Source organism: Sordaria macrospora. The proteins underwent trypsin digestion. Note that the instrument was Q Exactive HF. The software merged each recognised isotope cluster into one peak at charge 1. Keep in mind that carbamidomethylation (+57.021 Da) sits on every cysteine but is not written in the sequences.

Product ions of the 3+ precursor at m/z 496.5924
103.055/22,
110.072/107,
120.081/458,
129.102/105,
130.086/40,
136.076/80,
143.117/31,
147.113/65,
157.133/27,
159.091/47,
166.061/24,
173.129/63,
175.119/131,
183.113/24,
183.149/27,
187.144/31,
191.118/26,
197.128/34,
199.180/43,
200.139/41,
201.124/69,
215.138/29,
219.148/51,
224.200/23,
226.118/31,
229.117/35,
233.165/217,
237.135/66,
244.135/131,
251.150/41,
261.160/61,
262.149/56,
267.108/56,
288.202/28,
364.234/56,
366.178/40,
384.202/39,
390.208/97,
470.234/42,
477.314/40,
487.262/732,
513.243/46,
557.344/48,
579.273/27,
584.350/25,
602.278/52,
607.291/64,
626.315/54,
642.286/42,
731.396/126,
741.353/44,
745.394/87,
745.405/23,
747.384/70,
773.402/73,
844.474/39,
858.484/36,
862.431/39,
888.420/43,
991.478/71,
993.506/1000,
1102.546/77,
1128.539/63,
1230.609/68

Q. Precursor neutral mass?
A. 1486.755 Da = 3 × (m/z − 1.00728).

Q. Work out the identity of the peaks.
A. 175.119 is y1, 262.149 is y2, 390.208 is y3, 487.262 is y4, 244.135 is y4^2, 602.278 is y5, 862.431 is y7, 991.478 is y8, 1128.539 is y9, 261.160 is b2, 773.402 is b6, 470.234 is y4-NH3, 233.165 is a2, 745.405 is a6, 201.124 is LD-CO internal, 226.118 is PQ internal, 229.117 is LD internal, 237.135 is VH internal, 267.108 is HE internal, 366.178 is VHE internal, 384.202 is FVH internal, 513.243 is FVHE internal, 110.072 is Imm-H, 120.081 is Imm-F

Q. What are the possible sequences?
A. LFVHEFLDPQSR (99%)

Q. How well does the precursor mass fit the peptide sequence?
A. Calculated m/z 496.5929 implies an error of -1.0 ppm.

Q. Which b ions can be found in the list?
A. b2 and b6.

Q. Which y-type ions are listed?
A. y1, y2, y3, y4, y5, y7, y8 and y9.